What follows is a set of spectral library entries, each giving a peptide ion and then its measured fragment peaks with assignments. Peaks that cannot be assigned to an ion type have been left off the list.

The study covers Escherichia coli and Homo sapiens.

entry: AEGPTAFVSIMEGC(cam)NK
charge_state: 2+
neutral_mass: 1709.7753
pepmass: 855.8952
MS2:
129.102 [37] <y1-H2O>
147.112 [9] <y1>
155.081 [14] <int(GP)>
173.092 [16] <a2>
181.096 [14] <int(PT-H2O)>
199.107 [10] <int(PT)>
201.087 [13] <b2>
238.118 [25] <int(GPT-H2O)>
256.128 [10] <int(GPT)>
258.108 [9] <b3>
261.155 [17] <y2>
327.166 [9] <int(GPTA)>
438.197 [19] <b5-H2O>
478.206 [55] <y4>
509.236 [13] <b6-H2O>
527.246 [12] <b6>
607.249 [37] <y5>
738.289 [43] <y6>
851.372 [28] <y7>
938.405 [100] <y8>
1037.472 [78] <y9>
1184.540 [96] <y10>
1255.577 [33] <y11>
1356.626 [14] <y12>
$$$$
Certainty: confident, 99%

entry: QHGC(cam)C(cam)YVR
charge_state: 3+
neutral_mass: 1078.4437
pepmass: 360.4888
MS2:
110.072 [38] <imm(H)>
133.043 [29] <imm(C(cam))>
136.076 [100] <imm(Y)>
175.119 [85] <y1>
248.115 [26] <b2-H2O>
249.099 [48] <b2-NH3>
257.161 [13] <y2-NH3>
274.189 [90] <y2>
306.121 [13] <b3-NH3>
323.146 [13] <b3>
437.252 [33] <y3>
465.168 [16] <b4-H2O>
483.178 [17] <b4>
$$$$
Certainty: confident, 99%

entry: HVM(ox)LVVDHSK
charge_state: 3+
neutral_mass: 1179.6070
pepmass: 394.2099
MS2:
86.096 [57] <imm(L/I)>
110.071 [100] <imm(H)>
129.102 [24] <y1-H2O>
130.086 [12] <y1-NH3>
147.112 [17] <y1>
192.588 [12] <b3^2>
209.139 [16] <a2>
225.097 [20] <int(HS)>
234.144 [12] <y2>
237.134 [30] <b2>
253.092 [26] <int(DH)>
320.171 [8] <b3-CH4SO>
340.124 [7] <int(DHS)>
352.161 [16] <int(VDH)>
353.192 [9] <y3-H2O>
366.158 [33] <b3-H2O>
371.203 [26] <y3>
384.169 [47] <b3>
439.192 [8] <int(VDHS)>
469.258 [14] <a4>
486.229 [18] <y4>
497.253 [32] <b4>
567.287 [11] <y5-H2O>
585.297 [33] <y5>
$$$$
Certainty: confident, 99%